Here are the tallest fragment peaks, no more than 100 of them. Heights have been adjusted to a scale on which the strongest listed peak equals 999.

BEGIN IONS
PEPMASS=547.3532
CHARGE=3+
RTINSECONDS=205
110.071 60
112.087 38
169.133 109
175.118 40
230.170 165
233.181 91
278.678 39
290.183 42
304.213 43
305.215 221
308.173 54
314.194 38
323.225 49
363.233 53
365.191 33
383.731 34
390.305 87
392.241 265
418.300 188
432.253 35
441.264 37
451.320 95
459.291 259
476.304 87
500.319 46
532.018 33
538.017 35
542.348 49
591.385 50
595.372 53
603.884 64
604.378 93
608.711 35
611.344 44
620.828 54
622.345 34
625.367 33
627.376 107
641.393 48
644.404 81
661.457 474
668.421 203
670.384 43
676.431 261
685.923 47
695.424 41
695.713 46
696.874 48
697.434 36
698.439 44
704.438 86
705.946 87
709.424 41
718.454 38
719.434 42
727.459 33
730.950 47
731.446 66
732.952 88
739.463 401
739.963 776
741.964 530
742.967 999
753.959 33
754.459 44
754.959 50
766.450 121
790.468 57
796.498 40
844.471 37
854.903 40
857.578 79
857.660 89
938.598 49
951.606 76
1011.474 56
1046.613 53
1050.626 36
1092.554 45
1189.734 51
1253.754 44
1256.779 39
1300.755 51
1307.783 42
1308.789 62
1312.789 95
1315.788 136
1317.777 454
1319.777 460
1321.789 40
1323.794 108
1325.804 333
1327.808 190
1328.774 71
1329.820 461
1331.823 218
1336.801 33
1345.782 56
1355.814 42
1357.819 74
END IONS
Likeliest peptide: [+304.2071]-PGPARPVPLK[+304.2071]
P(correct): 0.40
Neutral mass: 1639.038 Da
Assignments: 451.32 -> y1, 661.46 -> y3, 857.58 -> y5, 591.39 -> y8++, 459.29 -> b2, 627.38 -> b4, 392.24 -> b5++, 1189.73 -> b9, 595.37 -> b9++, 766.45 -> b5-NH3, 383.73 -> b5-NH3++, 432.25 -> b6-NH3++, 112.09 -> imm(R-NH3), 305.22 -> intact tag

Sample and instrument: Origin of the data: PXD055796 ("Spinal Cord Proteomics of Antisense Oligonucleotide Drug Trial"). The sample was taken from Homo sapiens. Urea lysis, LysC/trypsin digestion, HLB desalting, TMT labelling with a pooled internal standard per batch, high-pH reversed-phase offline fractionation, nano C18 180-min gradient, data-dependent HCD MS/MS on Orbitrap Astral. Sample conditions: run type: fraction series; material: spinal cord tissue; extract: high-pH reversed-phase peptide fraction; fraction: 24. The proteins underwent trypsin digestion. Recorded with HCD fragmentation (instrument: Orbitrap Astral).